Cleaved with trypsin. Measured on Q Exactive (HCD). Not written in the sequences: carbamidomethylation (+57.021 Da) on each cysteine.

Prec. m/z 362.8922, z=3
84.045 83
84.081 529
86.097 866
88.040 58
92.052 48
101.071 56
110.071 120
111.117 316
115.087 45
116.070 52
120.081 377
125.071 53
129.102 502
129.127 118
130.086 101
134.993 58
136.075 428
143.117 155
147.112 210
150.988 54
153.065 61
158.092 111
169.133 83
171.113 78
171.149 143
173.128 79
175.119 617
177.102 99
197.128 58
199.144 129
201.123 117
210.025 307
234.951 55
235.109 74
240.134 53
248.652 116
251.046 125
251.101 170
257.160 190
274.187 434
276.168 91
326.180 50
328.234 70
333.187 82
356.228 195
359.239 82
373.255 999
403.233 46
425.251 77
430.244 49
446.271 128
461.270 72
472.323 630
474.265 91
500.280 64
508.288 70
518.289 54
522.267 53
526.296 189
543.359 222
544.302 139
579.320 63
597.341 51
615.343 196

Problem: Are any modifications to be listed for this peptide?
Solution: No reportable modification.

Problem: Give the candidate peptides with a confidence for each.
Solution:
* KGAVSTAVVVR 0.99

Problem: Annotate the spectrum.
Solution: imm(K-NH3) = 84.081; b3-H2O(2+) = 120.081; internal AV-CO = 143.117; y1-NH3 = 158.092; internal AV = 171.113; internal VV-CO = 171.149; y1 = 175.119; internal VV = 199.144; b3-NH3 = 240.134; b3 = 257.160; y2 = 274.187; a4 = 328.234; b4 = 356.228; y3 = 373.255; b5-H2O = 425.251; y4 = 472.323; b6-H2O = 526.296; y5 = 543.359; b6 = 544.302; b7 = 615.343

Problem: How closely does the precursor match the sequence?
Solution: The expected m/z is 362.8925, making the error -0.8 ppm.

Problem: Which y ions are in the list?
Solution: y1, y2, y3, y4 and y5.

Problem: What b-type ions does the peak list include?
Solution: b3, b4, b6 and b7.

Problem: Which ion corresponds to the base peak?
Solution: Identity of m/z 373.255: y3 - the last 3 residues (VVR), charge 1+.